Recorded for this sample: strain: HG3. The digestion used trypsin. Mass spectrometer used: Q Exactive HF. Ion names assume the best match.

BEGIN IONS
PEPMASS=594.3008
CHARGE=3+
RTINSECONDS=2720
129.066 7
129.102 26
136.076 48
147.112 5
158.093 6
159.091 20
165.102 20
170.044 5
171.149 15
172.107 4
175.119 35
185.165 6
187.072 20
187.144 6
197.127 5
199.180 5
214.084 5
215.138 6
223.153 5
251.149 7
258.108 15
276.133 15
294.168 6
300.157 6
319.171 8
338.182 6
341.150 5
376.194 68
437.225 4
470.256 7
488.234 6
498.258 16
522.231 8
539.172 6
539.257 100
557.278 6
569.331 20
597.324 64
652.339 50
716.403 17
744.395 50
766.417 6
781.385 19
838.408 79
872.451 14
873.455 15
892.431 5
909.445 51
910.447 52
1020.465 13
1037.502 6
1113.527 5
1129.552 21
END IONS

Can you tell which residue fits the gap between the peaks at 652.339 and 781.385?
A difference of 129.046 is observed; it matches glutamate (E), residue mass 129.043.

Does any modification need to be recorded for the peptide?
No, none to report.

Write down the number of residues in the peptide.
The peptide has 16 residues.

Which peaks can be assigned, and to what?
y_1 = 175.119 | y_3 = 319.171 | y_4 = 376.194 | y_5 = 539.257 | y_6 = 652.339 | y_7 = 781.385 | y_8 = 838.408 | y_9 = 909.445 | y_10 = 1037.502 | b_2 = 294.168 | b_4 = 498.258 | b_5 = 597.324 | b_6 = 744.395 | b_7 = 872.451 | b_10 = 1129.552 | y_1-NH3 = 158.093 | y_5-NH3 = 522.231 | y_10-NH3 = 1020.465 | a_5 = 569.331 | a_6 = 716.403 | internal AG = 129.066 | internal GE = 187.072 | internal AGE = 258.108 | internal FQ = 276.133 | internal GEI = 300.157 | immonium Y = 136.076 | b_7 M+1 = 873.455 | y_9 M+1 = 910.447

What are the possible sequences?
#1 HRGFVFQAGEIYGGSR 99%

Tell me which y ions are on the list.
y1, y3, y4, y5, y6, y7, y8, y9 and y10.